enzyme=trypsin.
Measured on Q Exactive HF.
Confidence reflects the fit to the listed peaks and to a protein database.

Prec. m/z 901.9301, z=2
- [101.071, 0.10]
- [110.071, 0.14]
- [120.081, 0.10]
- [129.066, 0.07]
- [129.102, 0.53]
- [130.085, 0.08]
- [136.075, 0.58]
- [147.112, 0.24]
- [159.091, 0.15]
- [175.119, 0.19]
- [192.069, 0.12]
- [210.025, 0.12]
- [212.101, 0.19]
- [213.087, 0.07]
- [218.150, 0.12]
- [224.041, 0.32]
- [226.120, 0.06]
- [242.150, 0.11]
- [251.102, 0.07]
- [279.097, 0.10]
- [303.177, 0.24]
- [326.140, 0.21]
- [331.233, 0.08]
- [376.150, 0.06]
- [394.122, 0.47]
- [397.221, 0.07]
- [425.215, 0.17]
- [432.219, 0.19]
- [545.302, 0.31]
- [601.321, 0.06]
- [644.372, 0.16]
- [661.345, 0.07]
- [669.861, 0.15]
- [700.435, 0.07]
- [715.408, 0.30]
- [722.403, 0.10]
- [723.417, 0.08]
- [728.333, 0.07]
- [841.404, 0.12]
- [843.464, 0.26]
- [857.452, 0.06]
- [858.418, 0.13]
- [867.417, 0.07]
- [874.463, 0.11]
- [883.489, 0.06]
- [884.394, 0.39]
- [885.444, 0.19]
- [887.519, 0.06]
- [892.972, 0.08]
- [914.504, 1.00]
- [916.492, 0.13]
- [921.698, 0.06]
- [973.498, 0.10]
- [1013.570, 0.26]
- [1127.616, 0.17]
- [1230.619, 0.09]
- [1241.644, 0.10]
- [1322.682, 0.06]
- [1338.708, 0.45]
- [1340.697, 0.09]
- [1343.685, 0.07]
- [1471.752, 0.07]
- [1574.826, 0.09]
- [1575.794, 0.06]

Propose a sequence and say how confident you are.
YDDAPNNVAQAVIEARG
Certainty: 0.90

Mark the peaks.
imm Q 101.071
imm Y 136.075
internal PN 212.101
a(2) 251.102
b(2) 279.097
y(3) 303.177
b(3) 394.122
internal PNNV 425.215
y(4) 432.219
y(5) 545.302
y(6) 644.372
y(13)-NH3++ 661.345
y(13)++ 669.861
y(7) 715.408
y(8) 843.464
y(9) 914.504
y(10) 1013.570
y(11) 1127.616
y(12) 1241.644
y(13) 1338.708

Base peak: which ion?
m/z 914.504 is due to y(9), that is, the last 9 residues (AQAVIEARG), charge 1+.

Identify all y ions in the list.
y3, y4, y5, y6, y7, y8, y9, y10, y11, y12 and y13.

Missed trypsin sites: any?
1, on the C-terminal side of R16.

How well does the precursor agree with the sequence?
Error -7.7 ppm vs. calculated m/z 901.9370.